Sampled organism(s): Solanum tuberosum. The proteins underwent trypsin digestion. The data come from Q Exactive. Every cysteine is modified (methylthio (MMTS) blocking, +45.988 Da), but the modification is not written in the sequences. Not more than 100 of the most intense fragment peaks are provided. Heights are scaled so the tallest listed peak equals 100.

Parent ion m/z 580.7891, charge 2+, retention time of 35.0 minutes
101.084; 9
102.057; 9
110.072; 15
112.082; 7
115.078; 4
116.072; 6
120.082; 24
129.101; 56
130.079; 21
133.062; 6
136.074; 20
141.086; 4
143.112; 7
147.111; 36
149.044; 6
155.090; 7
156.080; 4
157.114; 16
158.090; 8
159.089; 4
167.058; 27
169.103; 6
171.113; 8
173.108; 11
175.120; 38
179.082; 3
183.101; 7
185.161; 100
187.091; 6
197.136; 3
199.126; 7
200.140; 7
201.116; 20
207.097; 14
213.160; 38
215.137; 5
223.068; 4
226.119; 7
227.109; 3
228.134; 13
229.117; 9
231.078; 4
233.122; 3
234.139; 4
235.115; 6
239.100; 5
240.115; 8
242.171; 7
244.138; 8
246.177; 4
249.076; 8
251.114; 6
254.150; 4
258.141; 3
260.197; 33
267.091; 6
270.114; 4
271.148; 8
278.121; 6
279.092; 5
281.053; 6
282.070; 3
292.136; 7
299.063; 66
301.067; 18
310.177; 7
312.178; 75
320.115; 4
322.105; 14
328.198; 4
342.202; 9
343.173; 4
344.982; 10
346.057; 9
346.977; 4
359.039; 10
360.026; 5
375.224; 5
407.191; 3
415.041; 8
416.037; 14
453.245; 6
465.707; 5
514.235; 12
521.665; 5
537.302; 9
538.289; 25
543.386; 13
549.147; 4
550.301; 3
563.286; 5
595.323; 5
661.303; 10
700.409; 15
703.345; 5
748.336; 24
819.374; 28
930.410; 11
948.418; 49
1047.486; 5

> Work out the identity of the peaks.
mz,ion
175.120,y1
312.178,y2
514.235,y4
661.303,y5
748.336,y6
819.374,y7
948.418,y8
1047.486,y9
213.160,b2
342.202,b3
158.090,y1-NH3
930.410,y8-H2O
465.707,y8-H2O^2+
110.072,imm. H
120.082,imm. F

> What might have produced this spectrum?
LVEASFSDHR [0.99]